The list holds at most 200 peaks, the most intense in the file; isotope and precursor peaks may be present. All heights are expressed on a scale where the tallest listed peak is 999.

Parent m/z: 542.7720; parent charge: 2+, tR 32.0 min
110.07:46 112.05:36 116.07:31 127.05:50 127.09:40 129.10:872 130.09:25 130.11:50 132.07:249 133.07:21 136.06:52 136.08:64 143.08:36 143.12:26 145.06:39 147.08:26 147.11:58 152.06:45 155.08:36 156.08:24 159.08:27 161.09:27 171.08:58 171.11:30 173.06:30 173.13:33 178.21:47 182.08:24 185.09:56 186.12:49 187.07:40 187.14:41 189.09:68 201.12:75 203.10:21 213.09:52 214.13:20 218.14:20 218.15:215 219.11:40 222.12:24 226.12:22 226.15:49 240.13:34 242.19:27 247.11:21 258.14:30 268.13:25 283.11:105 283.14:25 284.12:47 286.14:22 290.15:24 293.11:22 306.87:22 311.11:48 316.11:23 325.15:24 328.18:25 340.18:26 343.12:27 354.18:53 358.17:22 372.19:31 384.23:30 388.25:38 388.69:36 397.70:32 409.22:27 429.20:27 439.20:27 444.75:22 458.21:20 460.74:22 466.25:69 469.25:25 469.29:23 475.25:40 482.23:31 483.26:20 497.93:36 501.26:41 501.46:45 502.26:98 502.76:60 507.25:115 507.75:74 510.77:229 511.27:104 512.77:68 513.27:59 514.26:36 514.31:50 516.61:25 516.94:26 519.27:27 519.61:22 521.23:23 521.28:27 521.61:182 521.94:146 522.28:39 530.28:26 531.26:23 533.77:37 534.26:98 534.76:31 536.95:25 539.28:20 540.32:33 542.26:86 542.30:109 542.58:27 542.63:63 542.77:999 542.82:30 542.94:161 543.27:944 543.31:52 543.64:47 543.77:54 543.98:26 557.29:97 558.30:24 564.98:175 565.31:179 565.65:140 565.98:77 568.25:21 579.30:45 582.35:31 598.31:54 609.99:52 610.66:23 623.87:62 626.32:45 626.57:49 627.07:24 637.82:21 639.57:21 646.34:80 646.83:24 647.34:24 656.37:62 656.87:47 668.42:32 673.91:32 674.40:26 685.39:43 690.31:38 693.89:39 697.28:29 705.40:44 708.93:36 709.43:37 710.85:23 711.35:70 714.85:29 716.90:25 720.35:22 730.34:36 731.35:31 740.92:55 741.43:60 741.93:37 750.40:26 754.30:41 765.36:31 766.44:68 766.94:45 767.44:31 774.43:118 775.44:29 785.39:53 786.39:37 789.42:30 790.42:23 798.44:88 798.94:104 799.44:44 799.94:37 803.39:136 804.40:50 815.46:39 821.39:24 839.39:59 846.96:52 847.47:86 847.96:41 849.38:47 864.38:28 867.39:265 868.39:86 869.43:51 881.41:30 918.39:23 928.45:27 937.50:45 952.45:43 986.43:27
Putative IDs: {"M[Oxidation]YKEEGLKA": "near certain, 99%"}
Mods: oxidation on M1
Theoretical neutral mass: 1083.5270 Da
From protein: Solute carrier family 25 member 3 (SLC25A3, Q00325)
Taxon: Homo sapiens
Residues whose order the peaks leave open: K8-A9
Explained peaks: 542.77 = prec^2, 543.27 = prec^2 M+1, 867.39 = b7, 510.77 = prec-CH4SO^2, 218.15 = y2, 803.39 = b7-CH4SO, 774.43 = y7, 283.11 = a2, 511.27 = prec-CH4SO^2 M+1, 534.26 = prec-NH3^2, 868.39 = b7 M+1, 646.34 = y6, 201.12 = y2-NH3, 136.08 = immonium Y, 839.39 = a7, 543.77 = prec^2 M+2, 804.40 = b7-CH4SO M+1, 311.11 = b2, 849.38 = b7-H2O, 937.50 = y8, 754.30 = b6, 388.25 = y4, 533.77 = prec-H2O^2, 534.76 = prec-NH3^2 M+1, 697.28 = b5, 775.44 = y7 M+1, 439.20 = b3, 469.25 = y8^2, 647.34 = y6 M+1, 568.25 = b4, 247.11 = b2-CH4SO

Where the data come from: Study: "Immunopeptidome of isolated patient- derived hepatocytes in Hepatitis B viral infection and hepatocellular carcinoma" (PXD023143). In terms of species, the sample is from Homo sapiens. Experimental condition: extract: HLA-I bound peptides (immunoprecipitation). Digestion enzyme: none used. Peptides were fragmented with HCD and the spectra were recorded on Orbitrap Fusion Lumos.